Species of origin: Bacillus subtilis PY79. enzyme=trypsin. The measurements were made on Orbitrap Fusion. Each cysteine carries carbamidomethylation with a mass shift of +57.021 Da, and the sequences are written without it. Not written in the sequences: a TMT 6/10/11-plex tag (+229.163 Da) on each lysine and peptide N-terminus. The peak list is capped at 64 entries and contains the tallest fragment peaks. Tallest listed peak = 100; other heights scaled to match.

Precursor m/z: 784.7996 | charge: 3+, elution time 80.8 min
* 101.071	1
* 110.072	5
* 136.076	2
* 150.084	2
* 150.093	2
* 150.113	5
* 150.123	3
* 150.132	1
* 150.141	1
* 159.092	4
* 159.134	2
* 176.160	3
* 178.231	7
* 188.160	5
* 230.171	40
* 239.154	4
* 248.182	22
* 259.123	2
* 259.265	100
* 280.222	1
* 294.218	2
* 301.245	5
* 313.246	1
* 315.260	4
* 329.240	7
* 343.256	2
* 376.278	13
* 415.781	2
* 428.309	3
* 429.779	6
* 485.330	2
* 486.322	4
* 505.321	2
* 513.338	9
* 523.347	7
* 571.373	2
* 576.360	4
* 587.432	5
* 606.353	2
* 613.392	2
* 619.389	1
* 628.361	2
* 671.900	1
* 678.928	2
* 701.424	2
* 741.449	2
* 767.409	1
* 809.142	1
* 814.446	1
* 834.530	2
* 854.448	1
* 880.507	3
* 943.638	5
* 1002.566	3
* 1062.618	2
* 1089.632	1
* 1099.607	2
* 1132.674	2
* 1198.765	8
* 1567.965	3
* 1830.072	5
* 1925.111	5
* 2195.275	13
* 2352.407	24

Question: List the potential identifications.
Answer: VVGQQFNIKLEDFK (high, 99%)

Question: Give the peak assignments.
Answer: 101.071 (Q immonium); 230.171 (whole tag); 301.245 (a1); 329.240 (b1); 376.278 (y1); 428.309 (b2); 485.330 (b3); 523.347 (y2); 613.392 (b4); 619.389 (y6++); 741.449 (b5); 767.409 (y4); 880.507 (y5); 1002.566 (b7); 1567.965 (b10-H2O); 1830.072 (b12); 1925.111 (y12); 2352.407 (parent)

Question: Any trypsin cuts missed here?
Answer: 1 left uncut: after K9.

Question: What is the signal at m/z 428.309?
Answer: The peak at m/z 428.309 is the ion b2, which here means the first 2 residues (VV), charge 1+.

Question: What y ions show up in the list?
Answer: y1, y2, y4, y5, y6 and y12.

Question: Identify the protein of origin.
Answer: Chromosomal replication initiator protein DnaA (dnaA, P05648), residues 362 to 375.